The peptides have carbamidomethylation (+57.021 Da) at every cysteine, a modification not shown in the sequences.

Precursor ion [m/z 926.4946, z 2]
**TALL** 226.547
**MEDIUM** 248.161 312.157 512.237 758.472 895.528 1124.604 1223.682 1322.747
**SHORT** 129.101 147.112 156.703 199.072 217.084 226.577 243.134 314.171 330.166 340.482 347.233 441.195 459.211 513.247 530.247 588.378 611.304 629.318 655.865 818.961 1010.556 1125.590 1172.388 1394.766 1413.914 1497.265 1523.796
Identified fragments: y1 +K 147.112 | y2 +T 248.161 | y3 +V 347.233 | y5 +LQ 588.378 | y7 +GL 758.472 | y8 +H 895.528 | y9 +D 1010.556 | y10 +N 1124.604 | y11 +V 1223.682 | y12 +V 1322.747 | b2 +ES 217.084 | b3 +I 330.166 | b4 +E 459.211 | b5 +A 530.247 | b6 +V 629.318 | y1-H2O 129.101 | b2-H2O 199.072 | b3-H2O 312.157 | b4-H2O 441.195 | b5-H2O 512.237 | b6-H2O 611.304 | internal-IE 243.134 | internal-IEA 314.171
Peptide candidates:
1. ESIEAVVNDHGLLQVTK: 0.99
Formula: C80H134N22O28
Theoretical neutral mass: 1850.9738 Da
Mass error: +0.5 ppm
Explained intensity: 56%
Bond coverage: 13 of 16
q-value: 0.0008
Neutral mass: 1850.975 Da
Order not shown by the fragments: E1-S2, G11-L12, L13-Q14

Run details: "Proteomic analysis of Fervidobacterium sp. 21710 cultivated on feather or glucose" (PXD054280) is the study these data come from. Experimental condition: organism: Fervidobacterium sp; strain: DSM 21710; genome: CP126500. Digestion was done with trypsin. These spectra were measured on Orbitrap Exploris 480.